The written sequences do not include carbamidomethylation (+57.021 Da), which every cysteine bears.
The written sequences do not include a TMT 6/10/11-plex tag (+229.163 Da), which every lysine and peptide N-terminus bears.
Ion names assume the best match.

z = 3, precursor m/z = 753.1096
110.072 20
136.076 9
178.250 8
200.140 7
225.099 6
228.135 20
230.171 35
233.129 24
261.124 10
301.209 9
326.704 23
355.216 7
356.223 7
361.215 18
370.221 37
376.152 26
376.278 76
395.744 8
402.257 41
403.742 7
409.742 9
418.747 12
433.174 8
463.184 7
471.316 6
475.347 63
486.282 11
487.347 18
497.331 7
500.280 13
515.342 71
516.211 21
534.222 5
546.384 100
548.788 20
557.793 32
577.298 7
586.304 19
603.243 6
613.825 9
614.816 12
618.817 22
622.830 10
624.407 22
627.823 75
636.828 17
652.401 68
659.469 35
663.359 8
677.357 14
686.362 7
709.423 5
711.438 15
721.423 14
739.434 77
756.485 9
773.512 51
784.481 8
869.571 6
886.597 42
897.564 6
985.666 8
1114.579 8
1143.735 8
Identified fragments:
y1+ +K	376.278
y2+ +V	475.347
y3+ +A	546.384
y4+ +L	659.469
y5+ +N	773.512
y6+ +L	886.597
y7+ +V	985.666
y9+ +GT	1143.735
b1+ +A	301.209
b2+ +T	402.257
b3+ +I	515.342
b4+ +H	652.401
b4++	326.704
b5+ +S	739.434
b5++	370.221
b6++ +P	418.747
b7++ +Y	500.280
b8+ +D	1114.579
b8++	557.793
b9++ +G	586.304
b10++ +T	636.828
b11++ +V	686.362
y5-NH3+	756.485
y6-NH3+	869.571
b3-H2O+	497.331
b5-H2O+	721.423
b5-H2O++	361.215
b6-H2O++	409.742
b8-H2O++	548.788
b9-H2O++	577.298
b10-H2O++	627.823
b11-H2O++	677.357
a3+	487.347
a4+	624.407
a5+	711.438
int. LN-CO	200.140
int. HS	225.099
int. LN	228.135
int. PY-CO	233.129
int. PY	261.124
int. PYD	376.152
int. PYDG	433.174
int. SPYD	463.184
int. PYDGT	534.222
Imm-H	110.072
Imm-Y	136.076
cleaved tag	230.171
Putative peptide: ATIHSPYDGTVLNLAVK 99%
Calculated monoisotopic mass: 2256.2884 Da | Error: +8.2 ppm | Backbone bonds with an ion: 16 of 16 | Species: Desulfitobacterium hafniense | Precursor neutral mass: 2256.307 Da | Stretches of unproven order: none

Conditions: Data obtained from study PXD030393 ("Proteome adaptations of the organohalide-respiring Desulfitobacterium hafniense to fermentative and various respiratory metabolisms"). organism=Desulfitobacterium hafniense DCB-2. Sample conditions: strain: DCB-2; material: cells; extract: OFF-Gel peptide fraction; fraction: 09. Enzyme used for proteolysis: trypsin. Fragmentation was carried out by HCD, with Orbitrap Fusion Lumos as the instrument.